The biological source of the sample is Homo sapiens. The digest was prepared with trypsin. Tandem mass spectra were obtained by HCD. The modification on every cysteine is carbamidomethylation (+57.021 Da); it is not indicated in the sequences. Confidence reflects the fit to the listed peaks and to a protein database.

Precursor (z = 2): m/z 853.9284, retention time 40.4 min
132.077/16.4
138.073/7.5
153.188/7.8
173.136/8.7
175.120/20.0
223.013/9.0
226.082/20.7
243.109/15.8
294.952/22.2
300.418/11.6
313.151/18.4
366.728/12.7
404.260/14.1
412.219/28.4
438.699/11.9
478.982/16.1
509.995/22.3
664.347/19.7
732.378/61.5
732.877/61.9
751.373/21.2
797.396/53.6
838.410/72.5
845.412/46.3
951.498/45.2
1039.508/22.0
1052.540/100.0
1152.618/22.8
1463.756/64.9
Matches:
1. NQPTNVTLSSGFVADR isolated at M+1 [fairly high]
Modifications: none | Chemical formula: C72H116N22O26 | Monoisotopic mass: 1704.8431 Da | Bonds covered: 7 of 15 | Taxon: Homo sapiens
Interpreted peaks: y1+ 175.120 | y6+ 664.347 | y7+ 751.373 | y8+ 838.410 | y9+ 951.498 | y10+ 1052.540 | y14+ 1463.756 | y14++ 732.378 | b2+ 243.109 | b2-NH3+ 226.082 | internal PTN 313.151 | internal PTNV 412.219 | y14++ isotope 732.877